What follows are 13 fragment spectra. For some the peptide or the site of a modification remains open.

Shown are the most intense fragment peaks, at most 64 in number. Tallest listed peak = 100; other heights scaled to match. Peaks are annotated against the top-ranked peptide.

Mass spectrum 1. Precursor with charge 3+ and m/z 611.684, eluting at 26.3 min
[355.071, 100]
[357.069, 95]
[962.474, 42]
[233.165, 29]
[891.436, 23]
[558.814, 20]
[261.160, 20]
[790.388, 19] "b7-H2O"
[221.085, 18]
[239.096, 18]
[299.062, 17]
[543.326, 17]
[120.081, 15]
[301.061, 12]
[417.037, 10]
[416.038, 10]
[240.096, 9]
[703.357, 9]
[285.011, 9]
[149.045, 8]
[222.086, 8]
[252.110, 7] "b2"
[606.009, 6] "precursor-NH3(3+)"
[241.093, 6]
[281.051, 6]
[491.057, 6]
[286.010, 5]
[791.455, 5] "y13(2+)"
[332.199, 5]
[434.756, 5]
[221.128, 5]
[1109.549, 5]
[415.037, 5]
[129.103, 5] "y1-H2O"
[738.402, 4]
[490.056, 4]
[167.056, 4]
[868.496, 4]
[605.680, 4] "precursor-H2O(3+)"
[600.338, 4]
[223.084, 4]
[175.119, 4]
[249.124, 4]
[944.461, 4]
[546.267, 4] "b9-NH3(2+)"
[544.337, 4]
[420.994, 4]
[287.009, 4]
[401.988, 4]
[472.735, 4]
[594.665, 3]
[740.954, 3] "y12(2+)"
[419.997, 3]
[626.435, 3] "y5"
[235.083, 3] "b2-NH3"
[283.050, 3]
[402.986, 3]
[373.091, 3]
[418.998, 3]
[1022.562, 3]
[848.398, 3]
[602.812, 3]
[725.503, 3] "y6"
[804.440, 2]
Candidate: NHTVDIQDK(+57.02)VLRPLK
Confidence in the match: very low, 25%
Not ruled out: NHTVD(+57.02)IQDKVLRPLK [very low, 5%]
Too few site-determining ions to place the modification firmly.
Observed mass: 1832.030 Da

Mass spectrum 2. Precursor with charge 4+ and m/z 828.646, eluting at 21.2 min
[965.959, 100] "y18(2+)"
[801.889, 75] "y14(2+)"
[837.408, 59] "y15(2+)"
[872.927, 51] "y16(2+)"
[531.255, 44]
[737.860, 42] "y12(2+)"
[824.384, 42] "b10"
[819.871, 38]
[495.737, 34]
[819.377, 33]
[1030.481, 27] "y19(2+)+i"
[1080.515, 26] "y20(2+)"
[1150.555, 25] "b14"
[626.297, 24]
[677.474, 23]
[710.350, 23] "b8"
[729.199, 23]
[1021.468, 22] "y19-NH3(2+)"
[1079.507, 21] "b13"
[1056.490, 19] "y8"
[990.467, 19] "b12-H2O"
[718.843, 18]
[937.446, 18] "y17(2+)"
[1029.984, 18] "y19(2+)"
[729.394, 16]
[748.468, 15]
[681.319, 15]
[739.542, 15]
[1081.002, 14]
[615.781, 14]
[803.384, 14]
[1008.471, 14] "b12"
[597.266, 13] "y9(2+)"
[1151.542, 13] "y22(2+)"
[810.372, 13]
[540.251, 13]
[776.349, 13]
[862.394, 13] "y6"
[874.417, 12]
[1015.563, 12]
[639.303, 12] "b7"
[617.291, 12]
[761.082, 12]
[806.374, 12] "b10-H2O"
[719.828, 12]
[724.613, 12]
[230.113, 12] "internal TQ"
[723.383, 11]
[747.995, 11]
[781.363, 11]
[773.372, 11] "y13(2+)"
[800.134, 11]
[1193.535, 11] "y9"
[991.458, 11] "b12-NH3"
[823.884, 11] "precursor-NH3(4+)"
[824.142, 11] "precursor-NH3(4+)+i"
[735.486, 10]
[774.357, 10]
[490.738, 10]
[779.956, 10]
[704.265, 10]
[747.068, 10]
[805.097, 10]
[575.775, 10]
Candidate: APVGGQEAGGPSAATQGEAAGAPLAHGHHVYC(+57.02)QR selected as M+2
Confidence in the match: fairly high, 95%
Not ruled out: -
Calculated mass: 3308.5494 Da
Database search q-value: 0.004
Observed mass: 3310.555 Da (M+2 peak)

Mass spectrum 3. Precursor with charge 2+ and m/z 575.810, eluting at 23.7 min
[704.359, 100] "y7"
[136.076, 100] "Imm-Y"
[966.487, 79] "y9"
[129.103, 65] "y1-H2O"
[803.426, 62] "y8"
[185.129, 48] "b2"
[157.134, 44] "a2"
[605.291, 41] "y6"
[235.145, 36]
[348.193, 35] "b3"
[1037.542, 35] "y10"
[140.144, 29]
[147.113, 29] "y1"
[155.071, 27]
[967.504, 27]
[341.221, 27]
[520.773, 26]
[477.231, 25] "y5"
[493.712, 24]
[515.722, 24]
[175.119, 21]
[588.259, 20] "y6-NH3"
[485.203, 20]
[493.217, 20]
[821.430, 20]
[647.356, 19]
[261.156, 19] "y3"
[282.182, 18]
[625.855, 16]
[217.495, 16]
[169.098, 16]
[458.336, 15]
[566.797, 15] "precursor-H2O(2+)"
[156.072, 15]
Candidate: IAYVVQTN(+0.98)GGK
Confidence in the match: fairly high, 95%
Not ruled out: -
Calculated mass: 1149.6030 Da
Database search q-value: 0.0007
Observed mass: 1149.605 Da

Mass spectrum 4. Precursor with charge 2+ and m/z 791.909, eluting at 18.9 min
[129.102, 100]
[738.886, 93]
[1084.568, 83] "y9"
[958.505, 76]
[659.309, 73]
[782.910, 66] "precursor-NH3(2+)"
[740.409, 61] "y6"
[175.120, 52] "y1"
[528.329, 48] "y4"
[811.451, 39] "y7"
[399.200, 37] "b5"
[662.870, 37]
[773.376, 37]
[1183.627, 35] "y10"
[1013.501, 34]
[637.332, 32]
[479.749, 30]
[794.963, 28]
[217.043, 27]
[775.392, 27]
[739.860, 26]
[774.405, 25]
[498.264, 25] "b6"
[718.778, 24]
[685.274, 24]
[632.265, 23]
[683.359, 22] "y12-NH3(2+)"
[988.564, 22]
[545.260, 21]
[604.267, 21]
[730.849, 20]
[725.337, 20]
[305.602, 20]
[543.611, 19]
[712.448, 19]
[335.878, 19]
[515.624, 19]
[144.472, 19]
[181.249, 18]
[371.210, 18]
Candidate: AGAQAVC(+57.02)LAPDKPQR selected as M+1
Confidence in the match: fairly high, 85%
Not ruled out: -
Calculated mass: 1580.8093 Da
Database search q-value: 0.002
Observed mass: 1581.803 Da (M+1 peak)

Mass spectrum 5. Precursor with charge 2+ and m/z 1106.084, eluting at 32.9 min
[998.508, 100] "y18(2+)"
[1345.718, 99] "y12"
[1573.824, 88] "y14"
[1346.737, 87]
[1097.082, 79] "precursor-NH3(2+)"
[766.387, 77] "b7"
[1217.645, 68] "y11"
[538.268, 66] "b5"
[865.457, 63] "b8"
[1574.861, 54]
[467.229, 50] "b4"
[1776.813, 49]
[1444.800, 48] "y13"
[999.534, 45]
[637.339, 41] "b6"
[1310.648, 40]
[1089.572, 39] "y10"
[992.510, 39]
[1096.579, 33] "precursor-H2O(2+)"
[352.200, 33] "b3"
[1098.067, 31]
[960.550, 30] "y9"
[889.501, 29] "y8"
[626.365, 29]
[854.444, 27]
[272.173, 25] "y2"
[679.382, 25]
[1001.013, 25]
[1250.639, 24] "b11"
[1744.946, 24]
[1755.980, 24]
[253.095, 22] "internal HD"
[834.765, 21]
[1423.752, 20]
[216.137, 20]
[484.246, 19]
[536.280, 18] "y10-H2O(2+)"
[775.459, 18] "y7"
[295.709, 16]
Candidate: TIHDAVEVKQEANALTFAPR selected as M+1
Confidence in the match: high, 99%
Not ruled out: -
Calculated mass: 2209.1491 Da
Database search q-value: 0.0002
Observed mass: 2210.153 Da (M+1 peak)

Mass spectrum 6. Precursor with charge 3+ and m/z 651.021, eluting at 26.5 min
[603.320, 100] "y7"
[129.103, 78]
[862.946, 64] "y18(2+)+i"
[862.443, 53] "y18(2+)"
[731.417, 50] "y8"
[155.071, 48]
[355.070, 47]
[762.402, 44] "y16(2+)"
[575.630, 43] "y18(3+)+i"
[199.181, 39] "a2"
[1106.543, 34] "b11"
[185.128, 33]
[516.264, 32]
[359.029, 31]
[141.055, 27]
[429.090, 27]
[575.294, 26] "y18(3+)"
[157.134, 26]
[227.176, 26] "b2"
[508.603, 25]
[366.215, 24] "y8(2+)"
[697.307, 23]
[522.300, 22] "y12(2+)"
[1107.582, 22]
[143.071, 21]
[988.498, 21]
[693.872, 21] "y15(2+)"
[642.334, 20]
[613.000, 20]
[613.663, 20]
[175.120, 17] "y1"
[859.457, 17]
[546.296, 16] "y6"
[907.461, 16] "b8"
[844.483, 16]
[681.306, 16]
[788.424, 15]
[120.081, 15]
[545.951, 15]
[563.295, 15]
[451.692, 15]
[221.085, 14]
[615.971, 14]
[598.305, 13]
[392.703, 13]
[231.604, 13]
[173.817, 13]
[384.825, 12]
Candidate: LIAEHDLDAGAIKGTGVGGR selected as M+1
Confidence in the match: fairly high, 90%
Not ruled out: -
Calculated mass: 1949.0330 Da
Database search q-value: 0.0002
Observed mass: 1950.041 Da (M+1 peak)

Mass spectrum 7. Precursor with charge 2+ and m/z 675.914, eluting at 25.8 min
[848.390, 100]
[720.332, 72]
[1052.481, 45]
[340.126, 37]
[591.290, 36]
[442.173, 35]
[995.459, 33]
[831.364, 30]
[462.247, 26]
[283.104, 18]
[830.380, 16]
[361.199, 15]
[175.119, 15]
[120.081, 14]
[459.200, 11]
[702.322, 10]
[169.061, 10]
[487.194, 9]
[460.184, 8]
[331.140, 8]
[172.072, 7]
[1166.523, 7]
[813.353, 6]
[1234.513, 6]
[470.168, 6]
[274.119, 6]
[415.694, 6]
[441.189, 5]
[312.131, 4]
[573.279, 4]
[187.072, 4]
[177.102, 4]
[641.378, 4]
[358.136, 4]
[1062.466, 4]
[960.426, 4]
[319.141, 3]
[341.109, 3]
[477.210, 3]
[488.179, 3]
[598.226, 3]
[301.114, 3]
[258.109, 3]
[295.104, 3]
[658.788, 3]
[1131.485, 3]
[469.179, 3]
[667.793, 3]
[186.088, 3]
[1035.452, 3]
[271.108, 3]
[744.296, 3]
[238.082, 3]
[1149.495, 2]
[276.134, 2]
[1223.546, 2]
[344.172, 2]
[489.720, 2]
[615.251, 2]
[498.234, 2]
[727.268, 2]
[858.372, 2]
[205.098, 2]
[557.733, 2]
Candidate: none found
Observed mass: 1349.813 Da

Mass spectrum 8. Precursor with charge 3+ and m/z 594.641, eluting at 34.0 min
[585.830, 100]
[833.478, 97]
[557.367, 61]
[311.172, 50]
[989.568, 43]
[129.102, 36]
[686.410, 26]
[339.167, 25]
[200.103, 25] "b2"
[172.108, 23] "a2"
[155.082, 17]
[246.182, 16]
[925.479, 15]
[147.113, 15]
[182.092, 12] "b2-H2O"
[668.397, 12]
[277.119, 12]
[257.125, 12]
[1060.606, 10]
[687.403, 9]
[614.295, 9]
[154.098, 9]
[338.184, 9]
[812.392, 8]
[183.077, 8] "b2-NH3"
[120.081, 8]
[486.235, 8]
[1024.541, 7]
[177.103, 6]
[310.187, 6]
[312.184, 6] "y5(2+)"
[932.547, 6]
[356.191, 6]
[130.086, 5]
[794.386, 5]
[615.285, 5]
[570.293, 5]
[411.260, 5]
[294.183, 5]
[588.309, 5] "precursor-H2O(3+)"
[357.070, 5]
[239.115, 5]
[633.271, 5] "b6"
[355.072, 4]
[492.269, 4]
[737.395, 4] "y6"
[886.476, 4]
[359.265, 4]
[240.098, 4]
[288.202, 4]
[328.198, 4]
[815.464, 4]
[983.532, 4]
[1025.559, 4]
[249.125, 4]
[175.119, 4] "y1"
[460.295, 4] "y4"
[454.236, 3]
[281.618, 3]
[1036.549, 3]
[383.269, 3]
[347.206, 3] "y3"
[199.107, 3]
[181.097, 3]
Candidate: QASQM(+15.99)AILNANYIATR selected as M+1
Confidence in the match: low, 40%
Not ruled out: -
Observed mass: 1780.901 Da (M+1 peak)

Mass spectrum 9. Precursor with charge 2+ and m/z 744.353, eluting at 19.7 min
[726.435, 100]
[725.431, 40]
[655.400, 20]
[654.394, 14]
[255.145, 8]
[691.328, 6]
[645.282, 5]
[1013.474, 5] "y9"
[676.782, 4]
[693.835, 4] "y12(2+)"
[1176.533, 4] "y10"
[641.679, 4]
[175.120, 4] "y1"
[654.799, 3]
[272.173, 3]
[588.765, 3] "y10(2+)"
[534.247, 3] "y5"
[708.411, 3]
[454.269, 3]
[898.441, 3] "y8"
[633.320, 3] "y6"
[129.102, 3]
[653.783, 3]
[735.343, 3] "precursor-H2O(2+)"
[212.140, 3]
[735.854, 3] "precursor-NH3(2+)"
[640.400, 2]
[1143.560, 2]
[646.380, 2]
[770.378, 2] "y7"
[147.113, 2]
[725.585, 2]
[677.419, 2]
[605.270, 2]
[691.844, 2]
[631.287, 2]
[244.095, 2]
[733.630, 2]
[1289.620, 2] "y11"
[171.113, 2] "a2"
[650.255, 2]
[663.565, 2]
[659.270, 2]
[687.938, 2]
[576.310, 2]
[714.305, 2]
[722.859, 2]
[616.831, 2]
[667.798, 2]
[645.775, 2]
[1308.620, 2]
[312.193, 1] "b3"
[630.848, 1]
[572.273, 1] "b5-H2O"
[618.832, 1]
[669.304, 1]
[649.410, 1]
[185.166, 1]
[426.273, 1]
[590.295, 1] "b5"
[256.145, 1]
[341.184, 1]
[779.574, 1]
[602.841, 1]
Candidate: TPLYDQHVAC(+57.02)GAR
Confidence in the match: fairly high, 90%
Not ruled out: -
Calculated mass: 1486.6987 Da
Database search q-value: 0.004
Observed mass: 1486.691 Da

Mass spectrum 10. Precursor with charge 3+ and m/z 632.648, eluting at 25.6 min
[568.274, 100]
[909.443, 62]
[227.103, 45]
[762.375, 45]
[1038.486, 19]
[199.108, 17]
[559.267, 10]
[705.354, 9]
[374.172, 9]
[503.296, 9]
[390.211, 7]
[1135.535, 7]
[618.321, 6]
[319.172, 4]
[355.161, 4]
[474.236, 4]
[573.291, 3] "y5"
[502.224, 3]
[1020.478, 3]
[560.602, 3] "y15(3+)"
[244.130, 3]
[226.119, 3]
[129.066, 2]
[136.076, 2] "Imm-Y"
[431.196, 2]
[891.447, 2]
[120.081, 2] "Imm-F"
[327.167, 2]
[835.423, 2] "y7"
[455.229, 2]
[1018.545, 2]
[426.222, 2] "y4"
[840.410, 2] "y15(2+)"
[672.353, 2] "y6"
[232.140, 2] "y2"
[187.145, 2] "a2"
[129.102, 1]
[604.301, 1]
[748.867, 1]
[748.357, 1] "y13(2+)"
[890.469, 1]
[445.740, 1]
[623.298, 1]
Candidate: LTPSHYSSSVYVFHGGR selected as M+2
Confidence in the match: fairly high, 90%
Not ruled out: -
Calculated mass: 1892.9169 Da
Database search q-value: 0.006
Observed mass: 1894.922 Da (M+2 peak)

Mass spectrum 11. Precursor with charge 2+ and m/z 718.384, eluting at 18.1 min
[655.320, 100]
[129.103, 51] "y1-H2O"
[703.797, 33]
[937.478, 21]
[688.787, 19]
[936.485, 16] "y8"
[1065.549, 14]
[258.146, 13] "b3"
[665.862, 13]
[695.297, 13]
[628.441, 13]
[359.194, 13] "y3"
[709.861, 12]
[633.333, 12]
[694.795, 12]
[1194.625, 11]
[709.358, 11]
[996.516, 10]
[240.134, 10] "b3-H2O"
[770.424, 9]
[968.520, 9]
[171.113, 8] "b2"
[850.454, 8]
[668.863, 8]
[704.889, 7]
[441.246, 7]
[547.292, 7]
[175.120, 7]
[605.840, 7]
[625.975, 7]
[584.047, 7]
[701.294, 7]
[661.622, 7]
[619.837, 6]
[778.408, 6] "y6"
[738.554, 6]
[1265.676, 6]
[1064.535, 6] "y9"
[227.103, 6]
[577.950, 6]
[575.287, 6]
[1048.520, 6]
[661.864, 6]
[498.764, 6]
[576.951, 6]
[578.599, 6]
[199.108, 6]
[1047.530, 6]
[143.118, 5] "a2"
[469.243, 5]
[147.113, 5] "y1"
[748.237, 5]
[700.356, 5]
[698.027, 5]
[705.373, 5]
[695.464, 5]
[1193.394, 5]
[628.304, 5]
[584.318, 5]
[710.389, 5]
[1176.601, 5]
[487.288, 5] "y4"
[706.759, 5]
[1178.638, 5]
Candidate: VASLQSAYQKPDK selected as M+1
Confidence in the match: high, 99%
Not ruled out: -
Calculated mass: 1433.7514 Da
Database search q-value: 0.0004
Observed mass: 1434.753 Da (M+1 peak)

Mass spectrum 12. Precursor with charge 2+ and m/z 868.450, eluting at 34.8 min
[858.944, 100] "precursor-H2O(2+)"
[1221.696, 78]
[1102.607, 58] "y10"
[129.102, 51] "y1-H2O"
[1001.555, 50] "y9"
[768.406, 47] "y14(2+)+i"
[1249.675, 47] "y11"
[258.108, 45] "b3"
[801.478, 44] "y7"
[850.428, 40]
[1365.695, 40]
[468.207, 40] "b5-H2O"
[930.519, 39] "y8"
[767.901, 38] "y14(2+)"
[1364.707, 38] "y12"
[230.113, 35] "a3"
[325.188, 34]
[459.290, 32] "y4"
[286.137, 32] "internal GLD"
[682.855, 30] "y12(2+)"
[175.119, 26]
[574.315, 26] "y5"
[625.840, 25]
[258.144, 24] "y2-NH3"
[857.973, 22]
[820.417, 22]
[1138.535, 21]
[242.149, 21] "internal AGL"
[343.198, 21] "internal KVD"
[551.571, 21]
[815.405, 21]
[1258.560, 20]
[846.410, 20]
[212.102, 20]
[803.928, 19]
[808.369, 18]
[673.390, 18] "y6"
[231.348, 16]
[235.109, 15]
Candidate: EAGLDFTAEKVDLAQK selected as M+1
Confidence in the match: high, 99%
Not ruled out: -
Calculated mass: 1733.8836 Da
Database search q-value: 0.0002
Observed mass: 1734.885 Da (M+1 peak)

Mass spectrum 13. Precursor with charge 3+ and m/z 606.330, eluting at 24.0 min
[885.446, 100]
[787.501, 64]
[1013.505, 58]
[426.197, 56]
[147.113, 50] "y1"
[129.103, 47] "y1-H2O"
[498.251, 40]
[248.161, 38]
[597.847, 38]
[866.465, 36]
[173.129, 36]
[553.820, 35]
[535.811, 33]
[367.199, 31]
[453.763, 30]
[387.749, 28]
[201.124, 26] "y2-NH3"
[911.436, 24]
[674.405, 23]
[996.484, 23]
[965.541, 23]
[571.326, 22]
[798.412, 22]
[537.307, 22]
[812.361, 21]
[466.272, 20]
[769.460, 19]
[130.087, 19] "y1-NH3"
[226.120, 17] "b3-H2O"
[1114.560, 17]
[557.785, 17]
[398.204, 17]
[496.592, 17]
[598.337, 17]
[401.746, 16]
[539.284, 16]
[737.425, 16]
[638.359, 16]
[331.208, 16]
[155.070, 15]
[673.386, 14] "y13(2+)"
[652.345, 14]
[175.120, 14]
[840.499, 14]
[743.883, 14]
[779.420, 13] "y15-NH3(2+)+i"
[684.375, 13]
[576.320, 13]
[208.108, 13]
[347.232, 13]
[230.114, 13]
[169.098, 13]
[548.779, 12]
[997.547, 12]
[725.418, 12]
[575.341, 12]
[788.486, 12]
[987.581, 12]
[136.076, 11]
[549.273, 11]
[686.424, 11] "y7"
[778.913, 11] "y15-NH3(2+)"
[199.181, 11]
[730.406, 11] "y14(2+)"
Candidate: GSVNNGAFK(+57.02)AQGVQLAAK
Confidence in the match: very low, 35%
Not ruled out: -
Observed mass: 1815.968 Da

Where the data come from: Enzyme used for proteolysis: trypsin. These are HCD spectra acquired on LTQ Orbitrap Elite.